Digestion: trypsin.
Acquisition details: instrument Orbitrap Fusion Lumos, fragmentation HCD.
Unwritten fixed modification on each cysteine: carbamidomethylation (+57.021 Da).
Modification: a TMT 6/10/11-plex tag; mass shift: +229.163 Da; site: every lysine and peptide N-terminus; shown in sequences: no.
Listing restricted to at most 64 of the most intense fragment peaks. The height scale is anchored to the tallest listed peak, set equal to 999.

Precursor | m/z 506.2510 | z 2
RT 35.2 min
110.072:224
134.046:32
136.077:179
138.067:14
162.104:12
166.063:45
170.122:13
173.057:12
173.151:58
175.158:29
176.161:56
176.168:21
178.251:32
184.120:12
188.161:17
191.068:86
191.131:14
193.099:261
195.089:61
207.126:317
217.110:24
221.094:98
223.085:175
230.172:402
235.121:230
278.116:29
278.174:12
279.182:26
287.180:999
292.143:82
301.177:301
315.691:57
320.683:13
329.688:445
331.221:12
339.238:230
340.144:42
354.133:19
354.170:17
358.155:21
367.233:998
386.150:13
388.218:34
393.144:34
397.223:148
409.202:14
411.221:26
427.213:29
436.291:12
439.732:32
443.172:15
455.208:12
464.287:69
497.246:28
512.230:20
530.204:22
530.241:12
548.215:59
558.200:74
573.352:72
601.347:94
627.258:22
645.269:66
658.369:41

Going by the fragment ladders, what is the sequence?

Precursor: m/z 506.2510; charge: 2+; neutral mass: 1010.487 Da.

y ions in order from the C-terminus, measured from water plus a proton (19.018):
y1 134.046: +115.028 = D
y2 191.068: +57.022 = G
y3 354.133: +163.065 = Y
y5 548.215: +194.082 = maybe G + H; order not shown
y6 645.269: +97.054 = P
Remainder from the last y ion to MH+: 366.23 = H with the terminal +229.16

b series (read from the N-terminus; start 1.007, a proton):
b1 367.233: +366.226 = H with the terminal +229.16
b2 464.287: +97.054 = P
b3 601.347: +137.060 = H
b4 658.369: +57.022 = G
Difference between MH+ less water and the last b ion: 335.12 = unidentified residues

The peptide in the match is HPHGYGD, at 1010.477 Da by calculation.

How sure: near certain
Fragment matches: 110.072 imm. H, 134.046 y1, 136.077 imm. Y, 173.057 y2-18, 191.068 y2, 193.099 internal GY-28, 195.089 internal HG, 207.126 internal PH-28, 221.094 internal GY, 230.172 cleaved tag, 235.121 internal PH, 278.116 internal GYG, 292.143 internal PHG, 320.683 b4-18^2, 329.688 b4^2, 339.238 a1, 354.133 y3, 358.155 internal HGY, 367.233 b1, 393.144 y4-18, 411.221 b5^2, 436.291 a2, 439.732 b6^2, 455.208 internal PHGY, 464.287 b2, 497.246 precursor-18^2, 512.230 internal PHGYG, 530.204 y5-18, 548.215 y5, 573.352 a3, 601.347 b3, 627.258 y6-18, 645.269 y6, 658.369 b4